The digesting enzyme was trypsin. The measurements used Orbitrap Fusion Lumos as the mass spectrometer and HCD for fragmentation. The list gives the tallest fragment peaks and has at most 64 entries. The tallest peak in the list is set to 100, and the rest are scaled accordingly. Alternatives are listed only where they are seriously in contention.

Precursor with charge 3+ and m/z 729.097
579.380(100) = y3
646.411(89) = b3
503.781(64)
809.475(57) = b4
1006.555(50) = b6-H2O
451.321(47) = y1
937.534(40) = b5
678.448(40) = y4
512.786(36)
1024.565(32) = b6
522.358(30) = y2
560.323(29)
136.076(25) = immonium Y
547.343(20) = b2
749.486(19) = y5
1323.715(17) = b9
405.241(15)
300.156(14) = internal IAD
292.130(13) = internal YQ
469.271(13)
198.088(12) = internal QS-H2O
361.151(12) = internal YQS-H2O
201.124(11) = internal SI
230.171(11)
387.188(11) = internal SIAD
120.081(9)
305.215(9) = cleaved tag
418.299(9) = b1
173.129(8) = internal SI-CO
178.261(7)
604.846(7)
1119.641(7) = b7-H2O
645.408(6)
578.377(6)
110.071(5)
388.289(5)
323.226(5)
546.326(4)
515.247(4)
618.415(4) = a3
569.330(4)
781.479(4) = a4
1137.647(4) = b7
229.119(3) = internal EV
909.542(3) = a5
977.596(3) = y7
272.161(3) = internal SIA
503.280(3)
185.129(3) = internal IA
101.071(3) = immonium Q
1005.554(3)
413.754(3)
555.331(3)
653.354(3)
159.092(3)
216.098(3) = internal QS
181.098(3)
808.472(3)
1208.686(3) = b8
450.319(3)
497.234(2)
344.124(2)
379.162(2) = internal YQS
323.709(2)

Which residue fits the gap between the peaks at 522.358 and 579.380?
Difference 57.022, in line with glycine (G) (residue mass 57.021).

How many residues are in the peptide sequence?
15 residues in total.

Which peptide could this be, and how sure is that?
[TMTpro]-LEVYQSIADLAVGAK[TMTpro] [firm]

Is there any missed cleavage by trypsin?
No, none.